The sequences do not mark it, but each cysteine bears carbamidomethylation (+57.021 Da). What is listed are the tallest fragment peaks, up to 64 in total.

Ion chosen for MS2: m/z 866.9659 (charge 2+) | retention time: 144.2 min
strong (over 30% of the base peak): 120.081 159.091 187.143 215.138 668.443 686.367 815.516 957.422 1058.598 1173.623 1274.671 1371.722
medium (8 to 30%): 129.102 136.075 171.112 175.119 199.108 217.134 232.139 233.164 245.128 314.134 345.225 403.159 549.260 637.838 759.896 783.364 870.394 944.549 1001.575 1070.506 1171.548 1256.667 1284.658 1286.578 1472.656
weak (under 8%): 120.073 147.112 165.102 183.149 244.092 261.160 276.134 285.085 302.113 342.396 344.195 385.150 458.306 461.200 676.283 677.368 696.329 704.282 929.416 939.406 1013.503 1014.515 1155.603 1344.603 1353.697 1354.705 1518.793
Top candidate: TIFPTN[Deamidated]GGEFPLILGR
Confidence: 0.99
Modifications: deamidation on N6; Calculated mass: 1731.9196 Da; Precursor error: -1.3 ppm; Bond coverage: 13 of 15; Protein match: NAD(P)H oxidoreductase RTN4IP1, mitochondrial (MEDL_58556, A0A8S3UJP3)
Peak identities: 120.08 (immonium F), 171.11 (int LG), 175.12 (y1), 187.14 (a2), 199.11 (int PT), 215.14 (b2), 217.13 (int FP-CO), 232.14 (y2), 233.16 (int IF-CO), 244.09 (int GGE), 245.13 (int FP), 261.16 (int IF), 314.13 (int PTN[Deamidated]), 344.20 (b3-H2O), 345.23 (y3), 458.31 (y4), 461.20 (int FPTN[Deamidated]), 637.84 (y12^2+), 668.44 (y6), 677.37 (y13-H2O^2+), 686.37 (y13^2+), 759.90 (y14^2+), 815.52 (y7), 944.55 (y8), 1001.58 (y9), 1058.60 (y10), 1155.60 (y11-H2O), 1173.62 (y11), 1256.67 (y12-H2O), 1274.67 (y12), 1353.70 (y13-H2O), 1354.71 (y13-NH3), 1371.72 (y13), 1518.79 (y14)

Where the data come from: Sample: Mytilus edulis. The study tests how isolated mitochondria of the blue mussel respond to acute hypoxia-reoxygenation stress (10 min anoxia then 15 min reoxygenation) compared with normoxic controls. Enriched mitochondrial phosphoproteins were analysed by label-free LC-MS/MS in five biological replicates per condition. Experimental condition: material: digestive gland mitochondria; extract: phosphoprotein enrichment; treatment: normoxic control. The sample was digested using trypsin. Instrument: Q Exactive.